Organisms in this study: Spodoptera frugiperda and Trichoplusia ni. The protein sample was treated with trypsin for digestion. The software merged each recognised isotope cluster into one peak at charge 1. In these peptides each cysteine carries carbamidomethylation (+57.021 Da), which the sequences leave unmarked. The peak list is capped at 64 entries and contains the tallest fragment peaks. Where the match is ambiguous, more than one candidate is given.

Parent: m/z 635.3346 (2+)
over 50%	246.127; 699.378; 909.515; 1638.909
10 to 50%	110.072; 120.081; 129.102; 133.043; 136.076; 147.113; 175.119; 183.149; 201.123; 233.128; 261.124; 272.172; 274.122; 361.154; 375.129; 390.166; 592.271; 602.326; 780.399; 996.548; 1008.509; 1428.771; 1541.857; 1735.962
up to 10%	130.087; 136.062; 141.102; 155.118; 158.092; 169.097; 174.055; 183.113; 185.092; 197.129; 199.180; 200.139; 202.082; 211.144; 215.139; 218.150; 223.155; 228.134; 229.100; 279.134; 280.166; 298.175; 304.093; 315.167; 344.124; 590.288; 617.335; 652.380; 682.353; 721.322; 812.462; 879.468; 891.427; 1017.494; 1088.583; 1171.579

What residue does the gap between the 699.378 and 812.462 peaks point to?
A difference of 113.084 is observed; it matches leucine or isoleucine (L/I), residue mass 113.084.

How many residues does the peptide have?
11 amino acid residues.

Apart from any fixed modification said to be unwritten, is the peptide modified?
No reportable modification.

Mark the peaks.
175.119 [y1 +R], 602.326 [y5], 699.378 [y6 +P], 812.462 [y7 +L], 909.515 [y8 +P], 996.548 [y9 +S], 274.122 [b2 +CL], 361.154 [b3 +S], 158.092 [y1-17], 682.353 [y6-17], 133.043 [a1], 246.127 [a2], 183.113 [internal LS-18], 183.149 [internal PL-28], 185.092 [internal SP], 201.123 [internal LS], 211.144 [internal PL], 280.166 [internal LSP-18], 298.175 [internal LSP]

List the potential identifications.
CLSPLPPQTTR (very high)